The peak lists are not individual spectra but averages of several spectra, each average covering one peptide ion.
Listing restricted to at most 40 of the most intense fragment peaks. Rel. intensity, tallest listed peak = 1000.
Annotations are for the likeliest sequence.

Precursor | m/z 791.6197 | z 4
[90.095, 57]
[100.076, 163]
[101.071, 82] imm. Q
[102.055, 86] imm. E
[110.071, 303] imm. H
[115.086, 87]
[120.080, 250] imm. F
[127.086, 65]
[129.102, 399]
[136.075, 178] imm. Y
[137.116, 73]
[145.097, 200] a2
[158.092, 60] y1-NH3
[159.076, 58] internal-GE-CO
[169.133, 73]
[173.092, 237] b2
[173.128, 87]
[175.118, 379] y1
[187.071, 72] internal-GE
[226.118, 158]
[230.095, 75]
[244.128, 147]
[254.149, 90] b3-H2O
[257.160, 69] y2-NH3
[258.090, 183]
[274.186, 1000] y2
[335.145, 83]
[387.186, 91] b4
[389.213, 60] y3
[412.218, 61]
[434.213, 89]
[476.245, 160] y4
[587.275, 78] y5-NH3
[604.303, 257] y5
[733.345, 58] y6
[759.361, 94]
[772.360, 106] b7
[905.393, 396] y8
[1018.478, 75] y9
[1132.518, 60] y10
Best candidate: ATVDK[Carbamidomethyl]PCPVNM[Carbamidomethyl]TNHVYFNLDGEQSDVR
Reliability: 0.45
Alternative assignments: ATVDK[Carbamidomethyl]PCPVNMTNH[Carbamidomethyl]VYFNLDGEQSDVR 0.30; ATVDKPCPVNM[Carbamidomethyl]TNH[Carbamidomethyl]VYFNLDGEQSDVR 0.10
The site of the modification is ambiguous.

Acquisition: Sample organism: Escherichia coli. Acquired with HCD fragmentation.